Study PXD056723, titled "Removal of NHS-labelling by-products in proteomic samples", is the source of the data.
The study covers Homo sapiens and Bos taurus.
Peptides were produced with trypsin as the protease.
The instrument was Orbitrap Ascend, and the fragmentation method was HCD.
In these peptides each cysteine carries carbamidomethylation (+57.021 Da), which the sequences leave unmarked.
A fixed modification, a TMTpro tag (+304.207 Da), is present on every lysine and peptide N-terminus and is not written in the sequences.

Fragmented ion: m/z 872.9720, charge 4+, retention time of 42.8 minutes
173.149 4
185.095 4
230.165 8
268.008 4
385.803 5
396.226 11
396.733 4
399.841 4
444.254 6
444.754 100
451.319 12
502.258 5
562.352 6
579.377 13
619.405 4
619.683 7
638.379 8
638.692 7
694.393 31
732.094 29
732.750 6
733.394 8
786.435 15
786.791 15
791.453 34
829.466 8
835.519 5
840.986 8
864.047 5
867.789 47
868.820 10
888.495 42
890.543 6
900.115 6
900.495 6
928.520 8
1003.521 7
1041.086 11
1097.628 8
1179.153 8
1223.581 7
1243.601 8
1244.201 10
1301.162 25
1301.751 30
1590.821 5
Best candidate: KNDKEAAGEGPALYEDPPDQK
Assignment confidence: 99%
Other possibilities: -
Cleavages seen: 12 of 20
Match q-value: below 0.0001
Source protein: DNA repair nuclease/redox regulator APEX1 (APEX1, P27695)
Precursor neutral mass: 3487.859 Da
Residues the ladder does not order: K1-A7, G8-E9, P11-A12
Marked peaks:
  396.226 y4^2
  444.754 y5^2
  451.319 y1
  502.258 y6^2
  562.352 y2-17
  579.377 y2
  638.379 b10^3
  694.393 y3
  732.094 b13^3
  786.435 b14^3
  791.453 y4
  829.466 b15^3
  835.519 b7^2
  867.789 b16^3
  888.495 y5
  928.520 b9^2
  1003.521 y6
  1041.086 b12^2
  1097.628 b13^2
  1179.153 b14^2